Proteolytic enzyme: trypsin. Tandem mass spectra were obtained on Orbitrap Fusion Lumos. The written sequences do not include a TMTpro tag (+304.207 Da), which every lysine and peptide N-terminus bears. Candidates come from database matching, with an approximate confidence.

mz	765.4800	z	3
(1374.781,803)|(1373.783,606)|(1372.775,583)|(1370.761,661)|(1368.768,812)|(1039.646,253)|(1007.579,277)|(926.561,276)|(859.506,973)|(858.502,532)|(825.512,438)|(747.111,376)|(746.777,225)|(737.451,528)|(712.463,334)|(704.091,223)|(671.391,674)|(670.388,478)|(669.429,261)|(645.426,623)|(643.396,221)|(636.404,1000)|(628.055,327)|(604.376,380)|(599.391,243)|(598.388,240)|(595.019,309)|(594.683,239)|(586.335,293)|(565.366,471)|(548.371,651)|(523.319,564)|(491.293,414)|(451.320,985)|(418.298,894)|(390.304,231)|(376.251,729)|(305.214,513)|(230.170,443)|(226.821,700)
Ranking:
* LLAFLKEPEPPK	probable, 90%
Mods: only the fixed ones
Elemental formula: C91[13C]21H183N17[15N]6O26
Theoretical neutral mass: 2293.4231 Da
Precursor error: -2.2 ppm
Neutral mass: 2293.418 Da
Residues the ladder does not order: L2-E7, P8-E9
Peak labels:
ion	m/z
tag ion	305.214
a(1)	390.304
b(1)	418.298
y(1)	451.320
y(2)	548.371
y(3)	645.426
b(7)^2	712.463
b(9)^2	825.512